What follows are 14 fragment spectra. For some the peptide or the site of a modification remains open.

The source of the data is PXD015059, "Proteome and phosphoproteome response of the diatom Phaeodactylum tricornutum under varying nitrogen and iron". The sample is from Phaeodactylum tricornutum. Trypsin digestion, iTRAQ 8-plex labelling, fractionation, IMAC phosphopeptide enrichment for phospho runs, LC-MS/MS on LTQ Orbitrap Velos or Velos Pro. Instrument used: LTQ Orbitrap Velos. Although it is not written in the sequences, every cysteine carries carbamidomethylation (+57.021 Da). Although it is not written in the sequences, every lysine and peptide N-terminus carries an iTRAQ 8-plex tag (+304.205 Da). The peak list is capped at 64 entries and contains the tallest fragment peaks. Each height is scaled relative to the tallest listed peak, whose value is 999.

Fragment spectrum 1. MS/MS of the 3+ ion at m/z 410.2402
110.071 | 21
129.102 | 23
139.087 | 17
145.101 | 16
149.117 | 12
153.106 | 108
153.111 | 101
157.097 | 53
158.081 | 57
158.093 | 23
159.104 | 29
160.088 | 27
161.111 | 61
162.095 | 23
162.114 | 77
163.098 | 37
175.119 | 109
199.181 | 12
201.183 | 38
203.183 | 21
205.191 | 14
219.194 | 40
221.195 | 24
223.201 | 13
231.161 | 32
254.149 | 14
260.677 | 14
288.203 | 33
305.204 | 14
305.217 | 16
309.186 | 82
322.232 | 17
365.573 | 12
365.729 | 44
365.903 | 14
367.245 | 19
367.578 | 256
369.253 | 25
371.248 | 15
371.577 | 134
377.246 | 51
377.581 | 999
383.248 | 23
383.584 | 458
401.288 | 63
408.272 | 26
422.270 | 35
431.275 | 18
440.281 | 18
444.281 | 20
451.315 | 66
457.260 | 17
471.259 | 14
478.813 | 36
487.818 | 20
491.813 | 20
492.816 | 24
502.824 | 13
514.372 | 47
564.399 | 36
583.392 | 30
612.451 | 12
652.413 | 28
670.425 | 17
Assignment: RSS(+79.97)LLLR
Estimated probability: 75%
Also possible: RS(+79.97)SLLLR 20%
Fragment matches (best match): parent-H3PO4 3+ at 377.581 | y1 at 175.119 | b3-H3PO4 2+ at 309.186 | y3 at 401.288 | y4 at 514.372 | b4-H3PO4 2+ at 365.729 | b6-H3PO4 2+ at 478.813 | b5-H3PO4 2+ at 422.270 | y2 at 288.203 | b1 2+ at 231.161 | y5-H3PO4 at 583.392 | y1-NH3 at 158.093 | y6-H3PO4 at 670.425 | cleaved tag at 305.217 | b5 2+ at 471.259

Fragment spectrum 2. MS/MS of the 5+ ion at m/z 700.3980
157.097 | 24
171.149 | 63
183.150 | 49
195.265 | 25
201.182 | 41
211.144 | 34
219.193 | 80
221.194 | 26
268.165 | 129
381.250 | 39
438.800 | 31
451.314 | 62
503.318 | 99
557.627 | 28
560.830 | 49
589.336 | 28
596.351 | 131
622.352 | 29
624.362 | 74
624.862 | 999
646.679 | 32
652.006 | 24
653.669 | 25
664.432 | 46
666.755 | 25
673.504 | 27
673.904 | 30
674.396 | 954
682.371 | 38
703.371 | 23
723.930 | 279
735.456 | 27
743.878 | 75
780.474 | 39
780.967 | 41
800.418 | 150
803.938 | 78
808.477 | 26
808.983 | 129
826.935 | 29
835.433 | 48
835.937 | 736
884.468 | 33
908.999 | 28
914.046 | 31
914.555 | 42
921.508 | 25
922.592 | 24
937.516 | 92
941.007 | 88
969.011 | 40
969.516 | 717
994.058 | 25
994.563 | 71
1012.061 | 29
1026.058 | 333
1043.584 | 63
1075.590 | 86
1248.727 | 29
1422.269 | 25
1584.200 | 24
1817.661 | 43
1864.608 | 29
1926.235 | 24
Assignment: GM(+15.99)LIEYDRSTLAPLGLVVGADELVGKR isolated at M+1
Estimated probability: 99%
Also possible: none
Cleavages seen: 16 of 26; Order not shown by the fragments: G1-L3, E5-T10, L23-V24, G25-R27
Fragment matches: y9 2+ at 624.862 | y10 2+ at 674.396 | b12 2+ at 835.937 | b15 2+ at 969.516 | b16 2+ at 1026.058 | y11 2+ at 723.930 | b11 2+ at 800.418 | y8 2+ at 596.351 | y13 2+ at 808.983 | internal PLG at 268.165 | y6 2+ at 503.318 | b14 2+ at 941.007 | b17 2+ at 1075.590 | b10 2+ at 743.878 | y7 2+ at 560.830 | internal PL-CO at 183.150 | y3 at 664.432 | y15 2+ 13C at 914.555 | y12 2+ 13C at 780.967 | y12 2+ at 780.474 | internal PLGL at 381.250 | internal PL at 211.144 | b13 2+ at 884.468 | y5 2+ at 438.800 | y15 2+ at 914.046 | b12-H2O 2+ at 826.935 | b3 at 622.352 | y9 at 1248.727 | y23 3+ at 921.508 | internal VG at 157.097

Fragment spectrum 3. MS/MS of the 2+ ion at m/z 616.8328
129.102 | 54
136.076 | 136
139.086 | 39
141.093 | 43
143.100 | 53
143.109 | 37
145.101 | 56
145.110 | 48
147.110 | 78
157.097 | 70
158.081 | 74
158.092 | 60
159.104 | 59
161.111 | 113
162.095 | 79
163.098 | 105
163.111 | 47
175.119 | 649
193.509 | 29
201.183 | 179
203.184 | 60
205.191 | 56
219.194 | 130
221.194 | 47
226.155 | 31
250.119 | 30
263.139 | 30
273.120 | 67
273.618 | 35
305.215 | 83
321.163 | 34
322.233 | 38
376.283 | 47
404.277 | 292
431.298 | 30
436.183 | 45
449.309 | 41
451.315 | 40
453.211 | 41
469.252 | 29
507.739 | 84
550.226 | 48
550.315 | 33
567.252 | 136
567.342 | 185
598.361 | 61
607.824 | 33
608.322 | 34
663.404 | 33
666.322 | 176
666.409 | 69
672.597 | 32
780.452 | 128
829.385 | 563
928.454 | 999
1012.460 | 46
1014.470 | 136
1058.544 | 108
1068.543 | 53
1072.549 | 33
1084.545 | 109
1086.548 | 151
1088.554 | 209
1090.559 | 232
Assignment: VYVNYDR
Estimated probability: 99%
Also possible: none
Cleavages seen: 5 of 6; Order not shown by the fragments: Y5-D6
Fragment matches: y1 at 175.119 | y6 at 829.385 | b1 at 404.277 | b2 at 567.342 | y5 at 666.322 | imm(Y) at 136.076 | y4 at 567.252 | b4 at 780.452 | b6 at 1058.544 | cleaved tag at 305.215 | b3 at 666.409 | y2-NH3 at 273.120 | y1-NH3 at 158.092 | y4-NH3 at 550.226 | a1 at 376.283 | y3-NH3 at 436.183 | y3 at 453.211 | parent-NH3 2+ at 608.322 | parent-H2O 2+ at 607.824 | internal YV at 263.139

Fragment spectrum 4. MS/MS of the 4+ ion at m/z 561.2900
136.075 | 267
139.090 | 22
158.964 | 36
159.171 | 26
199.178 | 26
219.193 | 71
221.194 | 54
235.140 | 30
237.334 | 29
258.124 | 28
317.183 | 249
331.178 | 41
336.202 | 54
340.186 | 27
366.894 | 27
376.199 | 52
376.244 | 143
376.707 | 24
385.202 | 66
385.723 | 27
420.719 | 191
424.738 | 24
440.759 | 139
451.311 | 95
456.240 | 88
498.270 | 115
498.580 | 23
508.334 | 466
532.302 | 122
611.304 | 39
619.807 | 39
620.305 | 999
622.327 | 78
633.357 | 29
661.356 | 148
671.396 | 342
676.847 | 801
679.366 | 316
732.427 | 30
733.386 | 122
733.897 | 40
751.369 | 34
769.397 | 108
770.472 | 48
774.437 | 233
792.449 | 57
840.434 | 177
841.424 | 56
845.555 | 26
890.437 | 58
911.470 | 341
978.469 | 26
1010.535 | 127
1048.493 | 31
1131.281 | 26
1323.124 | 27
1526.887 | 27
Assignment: ASS(+79.97)FLLDEDSGERK
Estimated probability: 60%
Also possible: AS(+79.97)SFLLDEDSGERK 30%
Fragment matches (best match): y8 2+ at 620.305 | y9 2+ at 676.847 | b4-H3PO4 at 679.366 | b1 at 376.244 | y5 2+ at 440.759 | y10 2+ at 733.386 | b3-H3PO4 at 532.302 | y6 2+ at 498.270 | y1 at 451.311 | b5 at 890.437 | b5-H3PO4 at 792.449 | y12-H3PO4 2+ at 841.424 | y10 2+ 13C at 733.897 | y8-H2O 2+ at 611.304

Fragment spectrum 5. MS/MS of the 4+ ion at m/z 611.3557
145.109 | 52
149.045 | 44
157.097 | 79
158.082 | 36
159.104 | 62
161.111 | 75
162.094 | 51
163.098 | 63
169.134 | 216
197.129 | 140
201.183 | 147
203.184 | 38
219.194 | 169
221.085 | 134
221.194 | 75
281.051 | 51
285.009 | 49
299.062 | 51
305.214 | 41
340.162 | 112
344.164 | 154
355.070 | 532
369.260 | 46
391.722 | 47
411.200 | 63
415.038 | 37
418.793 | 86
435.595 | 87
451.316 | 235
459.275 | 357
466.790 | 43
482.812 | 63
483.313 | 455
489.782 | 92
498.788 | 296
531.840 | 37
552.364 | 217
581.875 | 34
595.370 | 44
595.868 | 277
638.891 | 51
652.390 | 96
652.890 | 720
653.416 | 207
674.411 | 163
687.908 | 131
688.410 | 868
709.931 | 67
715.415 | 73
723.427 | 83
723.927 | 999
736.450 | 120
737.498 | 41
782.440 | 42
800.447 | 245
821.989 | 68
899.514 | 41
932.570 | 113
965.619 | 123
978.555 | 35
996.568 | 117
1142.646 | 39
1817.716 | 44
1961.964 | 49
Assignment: KVEPQNAAPVM(+15.99)TTK
Estimated probability: 99%
Also possible: none
Cleavages seen: 13 of 13; Order not shown by the fragments: none
Fragment matches: b8 2+ at 723.927 | b7 2+ at 688.410 | b6 2+ at 652.890 | b3 2+ at 483.313 | y6 2+ at 498.788 | b5 2+ at 595.868 | y4 at 800.447 | y1 at 451.316 | y2 at 552.364 | internal PV-CO at 169.134 | y3 at 653.416 | internal PVM(+15.99) at 344.164 | internal PV at 197.129 | b3 at 965.619 | y4-CH4SO at 736.450 | y6 at 996.568 | y6-CH4SO at 932.570 | internal PQN at 340.162 | y6-H2O 2+ at 489.782 | b2 2+ at 418.793 | b8-NH3 2+ at 715.415 | b10 2+ at 821.989 | internal PQNA at 411.200 | y4-H2O 2+ at 391.722 | b1 2+ at 369.260 | y6-CH4SO 2+ at 466.790 | y4-H2O at 782.440 | y5 at 899.514 | cleaved tag at 305.214 | b4 2+ at 531.840 | y6-H2O at 978.555

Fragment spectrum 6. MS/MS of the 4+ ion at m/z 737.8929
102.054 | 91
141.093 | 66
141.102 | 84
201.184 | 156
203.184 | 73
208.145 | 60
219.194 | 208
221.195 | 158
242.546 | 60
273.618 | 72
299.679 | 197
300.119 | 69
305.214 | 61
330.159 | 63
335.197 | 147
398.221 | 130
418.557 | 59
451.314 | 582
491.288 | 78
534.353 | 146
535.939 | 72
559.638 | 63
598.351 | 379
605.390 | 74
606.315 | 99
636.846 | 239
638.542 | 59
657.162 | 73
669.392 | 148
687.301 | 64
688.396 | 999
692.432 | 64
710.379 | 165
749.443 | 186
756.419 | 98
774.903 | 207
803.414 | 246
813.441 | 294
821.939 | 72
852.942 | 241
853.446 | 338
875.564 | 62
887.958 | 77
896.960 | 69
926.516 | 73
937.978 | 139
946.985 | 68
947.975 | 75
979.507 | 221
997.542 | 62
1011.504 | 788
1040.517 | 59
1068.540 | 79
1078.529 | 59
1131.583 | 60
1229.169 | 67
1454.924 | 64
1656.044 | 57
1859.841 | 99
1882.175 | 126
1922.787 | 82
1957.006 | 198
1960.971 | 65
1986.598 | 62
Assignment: WDM(+15.99)SKFEGVSTEIGSAM(+15.99)K isolated at M+1
Estimated probability: 99%
Also possible: none
Cleavages seen: 14 of 17; Order not shown by the fragments: M3-K5, S10-T11
Fragment matches: b12 2+ at 1011.504 | y1 at 451.314 | y2 at 598.351 | b9 2+ 13C at 853.446 | y5 at 813.441 | b8 2+ at 803.414 | b9 2+ at 852.942 | b5 2+ at 636.846 | b7 2+ at 774.903 | y2 2+ at 299.679 | y5-CH4SO at 749.443 | b6 2+ at 710.379 | y3 at 669.392 | y3 2+ at 335.197 | y2-CH4SO at 534.353 | b11-H2O 2+ at 937.978 | y5-H2O 2+ at 398.221 | b2 at 606.315 | y4 at 756.419 | imm(E) at 102.054 | b1 at 491.288 | b10-NH3 2+ at 887.958 | y3-CH4SO at 605.390 | y6 at 926.516 | b11 2+ at 946.985 | cleaved tag at 305.214

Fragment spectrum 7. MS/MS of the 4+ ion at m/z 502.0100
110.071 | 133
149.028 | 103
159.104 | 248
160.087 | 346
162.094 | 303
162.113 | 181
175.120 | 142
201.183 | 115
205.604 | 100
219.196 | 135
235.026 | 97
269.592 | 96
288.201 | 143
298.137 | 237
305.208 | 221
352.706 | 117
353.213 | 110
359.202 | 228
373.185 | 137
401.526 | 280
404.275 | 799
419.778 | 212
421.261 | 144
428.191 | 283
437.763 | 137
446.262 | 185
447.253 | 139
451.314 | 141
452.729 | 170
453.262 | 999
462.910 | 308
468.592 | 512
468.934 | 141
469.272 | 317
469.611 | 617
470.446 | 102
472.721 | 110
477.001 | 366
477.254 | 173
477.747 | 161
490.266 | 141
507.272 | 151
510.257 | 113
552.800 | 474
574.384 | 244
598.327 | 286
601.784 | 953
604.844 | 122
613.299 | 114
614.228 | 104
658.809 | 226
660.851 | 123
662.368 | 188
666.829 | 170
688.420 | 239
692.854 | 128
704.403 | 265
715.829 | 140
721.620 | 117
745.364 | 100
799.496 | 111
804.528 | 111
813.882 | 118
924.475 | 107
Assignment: none found

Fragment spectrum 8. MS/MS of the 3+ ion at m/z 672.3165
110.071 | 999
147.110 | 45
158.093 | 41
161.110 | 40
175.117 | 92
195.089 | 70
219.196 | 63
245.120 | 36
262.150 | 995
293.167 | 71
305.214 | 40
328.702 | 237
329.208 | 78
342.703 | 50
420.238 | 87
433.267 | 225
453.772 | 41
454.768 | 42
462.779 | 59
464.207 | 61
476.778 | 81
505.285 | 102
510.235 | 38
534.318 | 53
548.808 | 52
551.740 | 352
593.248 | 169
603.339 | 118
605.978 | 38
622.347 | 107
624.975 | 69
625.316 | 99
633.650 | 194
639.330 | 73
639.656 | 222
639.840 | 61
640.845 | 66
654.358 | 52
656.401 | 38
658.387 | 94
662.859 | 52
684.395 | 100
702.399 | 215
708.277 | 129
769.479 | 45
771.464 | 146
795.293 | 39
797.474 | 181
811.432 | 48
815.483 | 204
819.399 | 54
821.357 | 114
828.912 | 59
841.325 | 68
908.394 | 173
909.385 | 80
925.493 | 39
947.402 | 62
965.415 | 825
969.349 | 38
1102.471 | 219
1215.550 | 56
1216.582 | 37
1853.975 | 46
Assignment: QTS(+79.97)VLHGSLDESDSR
Estimated probability: 98%
Also possible: none
Cleavages seen: 12 of 14; Order not shown by the fragments: S3-V4, S12-D13
Fragment matches: imm(H) at 110.071 | y2 at 262.150 | y9 at 965.415 | y10 2+ at 551.740 | b1 at 433.267 | parent-H3PO4 3+ at 639.656 | y10 at 1102.471 | b4-H3PO4 at 702.399 | b5-H3PO4 at 815.483 | y8 at 908.394 | y5 at 593.248 | y6 at 708.277 | b3-H3PO4 at 603.339 | y7 at 821.357 | b7-H3PO4 2+ at 505.285 | y1 at 175.117 | b6-H3PO4 2+ at 476.778 | y8 13C at 909.385 | internal HG at 195.089 | y9-H2O at 947.402 | y4 at 464.207 | y11 at 1215.550 | b2 at 534.318 | b10-H3PO4 2+ at 662.859 | b8-H3PO4 2+ at 548.808 | y1-NH3 at 158.093 | cleaved tag at 305.214 | y2-NH3 at 245.120

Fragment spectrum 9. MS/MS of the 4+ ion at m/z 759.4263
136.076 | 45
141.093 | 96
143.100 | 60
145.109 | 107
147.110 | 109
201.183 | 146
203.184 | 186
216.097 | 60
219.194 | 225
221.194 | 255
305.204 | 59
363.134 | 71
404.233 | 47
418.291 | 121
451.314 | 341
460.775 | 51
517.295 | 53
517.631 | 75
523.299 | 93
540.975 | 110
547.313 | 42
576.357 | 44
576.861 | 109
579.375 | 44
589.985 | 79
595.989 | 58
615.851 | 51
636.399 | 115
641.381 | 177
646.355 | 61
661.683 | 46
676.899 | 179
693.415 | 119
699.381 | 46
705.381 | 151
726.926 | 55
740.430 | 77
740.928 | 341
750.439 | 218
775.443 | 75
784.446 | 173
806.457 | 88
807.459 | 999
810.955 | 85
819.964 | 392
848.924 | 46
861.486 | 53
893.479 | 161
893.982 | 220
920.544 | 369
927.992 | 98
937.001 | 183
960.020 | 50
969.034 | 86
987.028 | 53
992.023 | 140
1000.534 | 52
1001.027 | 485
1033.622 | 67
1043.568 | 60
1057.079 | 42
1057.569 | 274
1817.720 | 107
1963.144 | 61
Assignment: LASGSKEAQSAM(+15.99)SQLLGGGGQK isolated at M+1
Estimated probability: 99%
Also possible: none
Cleavages seen: 18 of 21; Order not shown by the fragments: A2-S3, G4-K6
Fragment matches: y6 at 807.459 | b14 2+ at 1001.027 | b11 2+ at 819.964 | y7 at 920.544 | y1 at 451.314 | b9 2+ at 740.928 | b15 2+ at 1057.569 | b12 2+ 13C at 893.982 | y5 at 750.439 | b13 2+ at 937.001 | b8 2+ at 676.899 | b7 2+ at 641.381 | b10 2+ at 784.446 | b12 2+ at 893.479 | b14-H2O 2+ at 992.023 | b1 at 418.291 | y4 at 693.415 | y3 at 636.399 | b6 2+ at 576.861 | b13-H2O 2+ at 927.992 | b11-H2O 2+ at 810.955 | b10-H2O 2+ at 775.443 | internal M(+15.99)SQ at 363.134 | y8 at 1033.622 | internal QS at 216.097 | y7 2+ at 460.775 | y10-H2O 2+ at 615.851 | y6 2+ at 404.233 | y2 at 579.375 | b3 at 576.357

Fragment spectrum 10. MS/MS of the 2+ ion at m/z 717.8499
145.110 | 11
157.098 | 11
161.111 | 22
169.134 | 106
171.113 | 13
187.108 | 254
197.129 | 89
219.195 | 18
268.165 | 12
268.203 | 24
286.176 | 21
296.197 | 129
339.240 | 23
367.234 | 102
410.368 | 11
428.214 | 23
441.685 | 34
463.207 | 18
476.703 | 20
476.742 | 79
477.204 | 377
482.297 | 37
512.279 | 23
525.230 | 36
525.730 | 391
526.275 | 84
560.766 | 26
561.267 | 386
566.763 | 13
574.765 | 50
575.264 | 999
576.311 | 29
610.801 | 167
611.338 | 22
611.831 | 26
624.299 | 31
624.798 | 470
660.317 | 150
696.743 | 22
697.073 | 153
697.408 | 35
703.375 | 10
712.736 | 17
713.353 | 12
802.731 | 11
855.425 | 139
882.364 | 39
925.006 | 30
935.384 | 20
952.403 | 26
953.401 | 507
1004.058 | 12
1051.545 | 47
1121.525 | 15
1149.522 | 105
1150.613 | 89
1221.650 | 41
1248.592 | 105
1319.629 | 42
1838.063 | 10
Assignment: SHS(+79.97)DAAPVVAP
Estimated probability: 90%
Also possible: S(+79.97)HSDAAPVVAP 10%
Cleavages seen: 6 of 10; Order not shown by the fragments: S1-A5
Fragment matches (best match): b8 2+ at 575.264 | b6 at 953.401 | b9 2+ at 624.798 | b7 2+ at 525.730 | b6 2+ at 477.204 | y2 at 187.108 | b10 2+ at 660.317 | b6-H3PO4 at 855.425 | internal PVV at 296.197 | internal PV-CO at 169.134 | b8 at 1149.522 | b9 at 1248.592 | y4-H2O at 367.234 | internal PV at 197.129 | b9-H3PO4 at 1150.613 | b8-H3PO4 2+ at 526.275 | b7-H3PO4 2+ at 476.742 | b8-H3PO4 at 1051.545 | b10 at 1319.629 | b10-H3PO4 at 1221.650 | b5 at 882.364 | y5 at 482.297 | b5 2+ at 441.685 | b6-H3PO4 2+ at 428.214 | y3 at 286.176 | b6-H2O at 935.384 | a8 at 1121.525 | internal VA at 171.113 | y3-H2O at 268.165 | b4-H3PO4 at 713.353

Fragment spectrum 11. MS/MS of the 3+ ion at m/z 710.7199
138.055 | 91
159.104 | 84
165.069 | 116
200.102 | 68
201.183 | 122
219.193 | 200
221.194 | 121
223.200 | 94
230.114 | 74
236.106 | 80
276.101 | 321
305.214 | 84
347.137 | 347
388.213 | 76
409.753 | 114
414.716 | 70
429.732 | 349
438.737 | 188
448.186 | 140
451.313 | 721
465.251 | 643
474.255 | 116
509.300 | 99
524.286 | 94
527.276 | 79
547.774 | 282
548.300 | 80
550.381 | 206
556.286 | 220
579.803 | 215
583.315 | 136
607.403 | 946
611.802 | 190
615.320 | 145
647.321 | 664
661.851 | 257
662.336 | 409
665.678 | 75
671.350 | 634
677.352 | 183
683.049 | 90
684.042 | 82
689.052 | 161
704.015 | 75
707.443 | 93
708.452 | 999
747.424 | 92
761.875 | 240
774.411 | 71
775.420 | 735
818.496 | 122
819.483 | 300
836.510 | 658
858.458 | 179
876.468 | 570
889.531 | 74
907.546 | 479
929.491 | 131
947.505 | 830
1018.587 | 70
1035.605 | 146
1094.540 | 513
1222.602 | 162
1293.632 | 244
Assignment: GGENITAM(+15.99)QAQTGVK isolated at M+1
Estimated probability: 99%
Also possible: none
Cleavages seen: 12 of 14; Order not shown by the fragments: G1-E3
Fragment matches: y4 at 708.452 | y3 at 607.403 | b7 at 947.505 | b5 at 775.420 | y1 at 451.313 | y5 at 836.510 | b6 at 876.468 | b8 at 1094.540 | y6 at 907.546 | b4 at 662.336 | internal AM(+15.99)Q at 347.137 | internal M(+15.99)Q at 276.101 | y5-NH3 at 819.483 | b10 at 1293.632 | y2 at 550.381 | b6-H2O at 858.458 | b9 at 1222.602 | parent-CH4SO 3+ at 689.052 | y7 at 1035.605 | internal TAM(+15.99)Q at 448.186 | y8-NH3 2+ at 583.315 | b7-H2O at 929.491 | y5-H2O at 818.496 | y5-H2O 2+ at 409.753 | y7-H2O 2+ at 509.300 | a5 at 747.424 | cleaved tag at 305.214 | b3 at 548.300 | internal QT at 230.114 | y6-H2O at 889.531 | y7-NH3 at 1018.587 | internal QA at 200.102

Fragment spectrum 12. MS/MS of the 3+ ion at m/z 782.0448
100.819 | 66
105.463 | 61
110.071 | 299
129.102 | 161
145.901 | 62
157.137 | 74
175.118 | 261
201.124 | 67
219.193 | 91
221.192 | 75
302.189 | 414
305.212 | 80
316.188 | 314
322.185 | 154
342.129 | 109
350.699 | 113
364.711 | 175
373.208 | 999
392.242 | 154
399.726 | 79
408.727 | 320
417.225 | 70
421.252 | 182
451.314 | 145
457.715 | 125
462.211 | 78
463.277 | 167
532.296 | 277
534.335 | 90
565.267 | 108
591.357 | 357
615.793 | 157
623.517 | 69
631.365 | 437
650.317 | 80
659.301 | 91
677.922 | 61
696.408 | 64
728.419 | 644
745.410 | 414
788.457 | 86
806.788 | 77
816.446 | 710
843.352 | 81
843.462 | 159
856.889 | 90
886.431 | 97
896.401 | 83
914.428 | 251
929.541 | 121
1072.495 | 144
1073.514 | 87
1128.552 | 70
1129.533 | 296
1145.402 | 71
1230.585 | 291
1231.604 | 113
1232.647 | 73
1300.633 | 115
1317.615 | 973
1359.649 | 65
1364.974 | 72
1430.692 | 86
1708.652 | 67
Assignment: SAS(+79.97)VNAISTGNN(+0.98)DHGIVFR
Estimated probability: 70%
Also possible: SAS(+79.97)VNAISTGN(+0.98)NDHGIVFR 20%
Fragment matches (best match): internal AIST at 373.208 | y12 at 1317.615 | b6-H3PO4 at 816.446 | y6 at 728.419 | b4-H3PO4 at 631.365 | b5-H3PO4 at 745.410 | y5 at 591.357 | imm(H) at 110.071 | y10 at 1129.533 | y11 at 1230.585 | b3-H3PO4 at 532.296 | y1 at 175.118 | b6 at 914.428 | y3 at 421.252 | y6 2+ at 364.711 | b2 at 463.277 | y11 2+ at 615.793 | b1 at 392.242 | y2 at 322.185 | y9 at 1072.495 | b7-H3PO4 at 929.541 | y11 13C at 1231.604 | y10 2+ at 565.267 | a6 at 886.431 | y12 2+ at 659.301 | y4 at 534.335 | y9 13C at 1073.514 | y13 at 1430.692 | b6-H2O at 896.401 | cleaved tag at 305.212 | internal IS at 201.124

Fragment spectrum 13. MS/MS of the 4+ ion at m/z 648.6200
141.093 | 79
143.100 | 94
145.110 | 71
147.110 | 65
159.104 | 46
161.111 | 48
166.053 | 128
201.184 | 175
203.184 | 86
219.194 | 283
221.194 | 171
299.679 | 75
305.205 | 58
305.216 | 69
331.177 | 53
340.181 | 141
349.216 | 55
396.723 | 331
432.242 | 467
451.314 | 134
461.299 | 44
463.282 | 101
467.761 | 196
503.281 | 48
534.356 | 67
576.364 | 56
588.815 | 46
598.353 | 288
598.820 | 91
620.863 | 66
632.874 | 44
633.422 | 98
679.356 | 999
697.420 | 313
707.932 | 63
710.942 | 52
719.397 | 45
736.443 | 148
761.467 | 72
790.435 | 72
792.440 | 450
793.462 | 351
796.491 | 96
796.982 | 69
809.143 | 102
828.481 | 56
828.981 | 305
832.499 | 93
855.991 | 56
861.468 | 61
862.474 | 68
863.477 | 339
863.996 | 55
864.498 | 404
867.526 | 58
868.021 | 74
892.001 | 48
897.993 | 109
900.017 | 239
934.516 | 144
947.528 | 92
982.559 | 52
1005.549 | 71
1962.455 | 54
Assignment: SATDLAAANGKDAVVKM(+15.99) isolated at M+1
Estimated probability: 99%
Also possible: none
Cleavages seen: 14 of 16; Order not shown by the fragments: S1-A2, T3-D4
Fragment matches: b4 at 679.356 | b5 at 792.440 | y11 2+ at 864.498 | y9 2+ at 793.462 | b6 at 863.477 | y3 at 697.420 | y10 2+ at 828.981 | y2 at 598.353 | y12 2+ at 900.017 | y8 2+ at 736.443 | b7 at 934.516 | y1 at 166.053 | b13 2+ at 897.993 | b16 3+ at 809.143 | b2 at 463.282 | y3-CH4SO at 633.422 | y4 at 796.491 | y11-CH4SO 2+ at 832.499 | b14 2+ at 947.528 | y2 2+ at 299.679 | y12-CH4SO 2+ at 868.021 | y9-CH4SO 2+ at 761.467 | b8 at 1005.549 | cleaved tag at 305.216 | y10-CH4SO 2+ at 796.982 | b12 2+ at 862.474 | y2-CH4SO at 534.356 | y7 2+ at 707.932 | y5 at 867.526 | y11-NH3 2+ at 855.991 | y3 2+ at 349.216 | y6 at 982.559 | internal NGKD at 719.397

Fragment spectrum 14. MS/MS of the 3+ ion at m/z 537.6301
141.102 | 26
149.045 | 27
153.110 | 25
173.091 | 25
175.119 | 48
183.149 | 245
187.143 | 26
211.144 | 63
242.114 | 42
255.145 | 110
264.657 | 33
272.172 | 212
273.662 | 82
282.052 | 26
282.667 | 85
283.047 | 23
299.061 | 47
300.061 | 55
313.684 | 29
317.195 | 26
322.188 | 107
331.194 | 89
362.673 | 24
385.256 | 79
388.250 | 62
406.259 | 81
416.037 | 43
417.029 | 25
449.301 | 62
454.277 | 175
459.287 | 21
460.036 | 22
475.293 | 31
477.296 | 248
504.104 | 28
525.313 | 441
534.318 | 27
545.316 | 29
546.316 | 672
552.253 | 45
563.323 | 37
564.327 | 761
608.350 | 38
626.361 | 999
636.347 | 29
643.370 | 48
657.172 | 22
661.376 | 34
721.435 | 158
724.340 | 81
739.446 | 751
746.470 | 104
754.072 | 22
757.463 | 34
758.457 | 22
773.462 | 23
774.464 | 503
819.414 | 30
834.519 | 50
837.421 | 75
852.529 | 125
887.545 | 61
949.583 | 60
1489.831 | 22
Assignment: TASPILTAS(+79.97)LPR
Estimated probability: 99%
Also possible: none
Cleavages seen: 10 of 11; Order not shown by the fragments: T7-A8
Fragment matches: y6-H3PO4 at 626.361 | b3 at 564.327 | y7-H3PO4 at 739.446 | b3-H2O at 546.316 | b5 at 774.464 | y5-H3PO4 at 525.313 | b2 at 477.296 | internal PI-CO at 183.149 | y2 at 272.172 | y4-H3PO4 at 454.277 | y8-H3PO4 at 852.529 | y2-NH3 at 255.145 | a5 at 746.470 | b1 at 406.259 | y6 at 724.340 | y3 at 385.256 | y7 at 837.421 | internal PI at 211.144 | a2 at 449.301 | b6 at 887.545 | y9-H3PO4 at 949.583 | b4-H2O at 643.370 | y1 at 175.119 | y4 at 552.253 | b4 at 661.376 | y9-H3PO4 2+ at 475.293 | y7-H2O at 819.414 | y6-H3PO4 2+ at 313.684 | internal TA at 173.091 | y6 2+ at 362.673 | b2-H2O at 459.287